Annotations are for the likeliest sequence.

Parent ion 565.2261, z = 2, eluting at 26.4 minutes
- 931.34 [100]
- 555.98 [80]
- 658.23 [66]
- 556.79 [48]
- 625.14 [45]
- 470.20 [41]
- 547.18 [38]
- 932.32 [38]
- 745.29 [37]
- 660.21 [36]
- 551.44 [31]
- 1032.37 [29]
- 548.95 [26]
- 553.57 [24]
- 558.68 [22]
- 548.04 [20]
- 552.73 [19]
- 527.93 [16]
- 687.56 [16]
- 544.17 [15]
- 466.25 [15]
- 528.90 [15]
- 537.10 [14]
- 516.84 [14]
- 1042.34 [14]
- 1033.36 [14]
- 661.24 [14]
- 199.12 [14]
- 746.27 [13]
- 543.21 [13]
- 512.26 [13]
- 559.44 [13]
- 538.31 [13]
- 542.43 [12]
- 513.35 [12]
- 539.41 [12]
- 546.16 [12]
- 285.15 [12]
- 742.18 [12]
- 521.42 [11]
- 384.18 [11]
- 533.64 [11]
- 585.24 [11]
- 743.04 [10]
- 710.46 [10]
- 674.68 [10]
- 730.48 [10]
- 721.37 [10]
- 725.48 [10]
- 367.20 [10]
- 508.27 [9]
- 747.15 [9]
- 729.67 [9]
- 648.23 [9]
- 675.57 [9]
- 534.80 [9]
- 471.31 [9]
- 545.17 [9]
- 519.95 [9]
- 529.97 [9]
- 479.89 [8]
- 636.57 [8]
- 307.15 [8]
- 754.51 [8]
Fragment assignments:
y_6 931.34
prec-H2O++ 555.98
y_3 470.20
y_6 iso1 932.32
y_5 745.29
b_5 660.21
y_7 1032.37
y_6++ 466.25
y_7++ 516.84
y_7 iso1 1033.36
b_5 iso1 661.24
b_2 199.12
y_5 iso1 746.27
y_4 585.24
b_3-H2O 367.20
y_3 iso1 471.31
y_2 307.15
Proposed sequence: PTWC[Carbamidomethyl]DYC[Carbamidomethyl]K [very high, 99%]
Mods: carbamidomethylation on C4 and carbamidomethylation on C7
Elemental formula: C49H68N12O15S2
Error: +0.7 ppm
Matched intensity: 39%
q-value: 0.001
Termini: one end was not made by the enzyme

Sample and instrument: Sample conditions: run type: standard; material: synthetic tryptic peptide pool. Measured on Orbitrap Fusion ETD (CID). Fragment masses are of low resolution, good to about 0.5 m/z. No biological sample was used; the peptides were synthesised.